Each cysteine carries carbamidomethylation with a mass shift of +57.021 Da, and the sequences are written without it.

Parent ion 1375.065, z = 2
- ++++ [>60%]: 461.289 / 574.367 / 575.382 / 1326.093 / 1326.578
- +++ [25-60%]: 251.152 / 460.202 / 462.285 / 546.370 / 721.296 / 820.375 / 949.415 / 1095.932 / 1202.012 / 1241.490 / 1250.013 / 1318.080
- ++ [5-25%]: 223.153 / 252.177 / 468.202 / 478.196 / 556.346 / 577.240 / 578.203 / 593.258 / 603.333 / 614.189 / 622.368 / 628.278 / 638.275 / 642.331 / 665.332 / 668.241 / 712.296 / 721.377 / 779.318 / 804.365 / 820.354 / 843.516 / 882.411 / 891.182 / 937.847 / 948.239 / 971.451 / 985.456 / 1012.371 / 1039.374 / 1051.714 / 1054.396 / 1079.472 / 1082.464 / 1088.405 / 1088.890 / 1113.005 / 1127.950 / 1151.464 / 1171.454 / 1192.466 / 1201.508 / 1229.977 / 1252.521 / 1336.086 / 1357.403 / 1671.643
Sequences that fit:
#1 HLPLLPAES[Phospho]EEEDEMEVEDQDSK - about even
Measured neutral mass: 2748.115 Da
Fragment annotation: [(223.15, "a2"), (251.15, "b2"), (460.20, "y4-NH3"), (461.29, "b4"), (574.37, "b5"), (721.30, "y6"), (820.38, "y7"), (949.42, "y8"), (1079.47, "b18++"), (1088.41, "y18++"), (1095.93, "y19-H3PO4++"), (1127.95, "b19-H2O++"), (1192.47, "y10-NH3"), (1201.51, "y20++"), (1202.01, "y20++ M+1"), (1241.49, "y21-NH3++"), (1250.01, "y21++"), (1326.09, "prec-H3PO4++")]

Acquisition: The sample was obtained from Homo sapiens. Proteins were proteolysed with trypsin. Run on autoflex.